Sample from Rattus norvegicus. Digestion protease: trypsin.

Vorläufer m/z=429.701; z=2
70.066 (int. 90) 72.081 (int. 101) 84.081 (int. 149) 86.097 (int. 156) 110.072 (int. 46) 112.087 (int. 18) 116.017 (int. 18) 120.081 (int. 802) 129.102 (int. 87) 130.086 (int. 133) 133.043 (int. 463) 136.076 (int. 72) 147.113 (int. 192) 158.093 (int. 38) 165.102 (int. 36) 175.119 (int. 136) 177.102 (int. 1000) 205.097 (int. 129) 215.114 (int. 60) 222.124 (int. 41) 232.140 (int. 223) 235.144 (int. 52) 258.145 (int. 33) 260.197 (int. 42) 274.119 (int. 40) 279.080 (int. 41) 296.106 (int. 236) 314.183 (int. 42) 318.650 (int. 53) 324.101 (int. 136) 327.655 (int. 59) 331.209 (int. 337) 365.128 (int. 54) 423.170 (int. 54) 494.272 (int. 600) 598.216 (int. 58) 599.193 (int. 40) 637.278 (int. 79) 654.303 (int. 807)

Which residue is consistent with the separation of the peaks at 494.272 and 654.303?
That is a gap of 160.031, so it matches cysteine (C) with carbamidomethylation (residue mass 160.031).

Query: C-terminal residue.
Arginine, written R.

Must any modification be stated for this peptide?
Yes. Present: carbamidomethylation on C3.

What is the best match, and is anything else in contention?
GFC[Carbamidomethyl]YVGR [99%]

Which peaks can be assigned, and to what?
m/z 177.102: a2
m/z 654.303: y5
m/z 120.081: imm F
m/z 494.272: y4
m/z 133.043: imm C(cam)
m/z 331.209: y3
m/z 296.106: internal C[Carbamidomethyl]Y-CO
m/z 232.140: y2
m/z 175.119: y1
m/z 324.101: internal C[Carbamidomethyl]Y
m/z 205.097: b2
m/z 72.081: imm V
m/z 637.278: y5-NH3
m/z 136.076: imm Y
m/z 215.114: y2-NH3
m/z 327.655: y5²⁺
m/z 423.170: internal C[Carbamidomethyl]YV
m/z 365.128: b3
m/z 314.183: y3-NH3
m/z 158.093: y1-NH3
m/z 112.087: imm R-NH3

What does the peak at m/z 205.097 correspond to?
Identity of m/z 205.097: b2 - the first 2 residues (GF), charge 1+.

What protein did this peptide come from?
Urinary protein 3 (P83121), residues 34 to 40.

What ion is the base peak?
The annotation at m/z 177.102 is a2, which stands for the first 2 residues (GF), charge 1+, minus CO.

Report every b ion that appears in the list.
b2 and b3.